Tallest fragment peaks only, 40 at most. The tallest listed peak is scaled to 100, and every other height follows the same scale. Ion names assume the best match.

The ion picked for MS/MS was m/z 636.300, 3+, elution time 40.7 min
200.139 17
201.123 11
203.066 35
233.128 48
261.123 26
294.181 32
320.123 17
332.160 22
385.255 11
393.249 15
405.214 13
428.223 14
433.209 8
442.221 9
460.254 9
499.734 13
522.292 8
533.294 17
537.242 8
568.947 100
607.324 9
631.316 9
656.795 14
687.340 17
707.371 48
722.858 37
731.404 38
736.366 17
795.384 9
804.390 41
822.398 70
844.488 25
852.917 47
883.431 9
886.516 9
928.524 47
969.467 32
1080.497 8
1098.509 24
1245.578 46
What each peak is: 200.139 is int AK; 203.066 is b2; 233.128 is int PY-CO; 261.123 is int PY; 294.181 is y2; 320.123 is int FN(deam)G; 332.160 is int PYA; 393.249 is y3; 405.214 is int KFE; 460.254 is int PYAK; 522.292 is y4; 568.947 is y14+++; 607.324 is int PYAKF; 687.340 is y11++; 707.371 is y6; 722.858 is y12++; 736.366 is int PYAKFE; 795.384 is y13-H2O++; 804.390 is y13++; 822.398 is y7; 852.917 is y14++; 969.467 is y8; 1080.497 is y9-H2O; 1098.509 is y9; 1245.578 is y10
ID: SDPYAKFEFN(deam)GQEVFK (high)
Molecular formula: C89H123N19O28 | Theoretical neutral mass: 1905.8785 Da | Share of listed intensity explained: 75% | Bond coverage: 12 of 15 | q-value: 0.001 | Protein's organism: Chaetomium thermophilum

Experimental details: The sample material stems from Thermochaetoides thermophila. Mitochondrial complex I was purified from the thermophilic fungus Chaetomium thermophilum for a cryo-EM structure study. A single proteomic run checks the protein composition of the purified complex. Conditions of this sample: material: purified mitochondrial complex I. Peptides were generated by digestion with trypsin. Spectra were acquired by HCD fragmentation; the instrument was Orbitrap Fusion Lumos.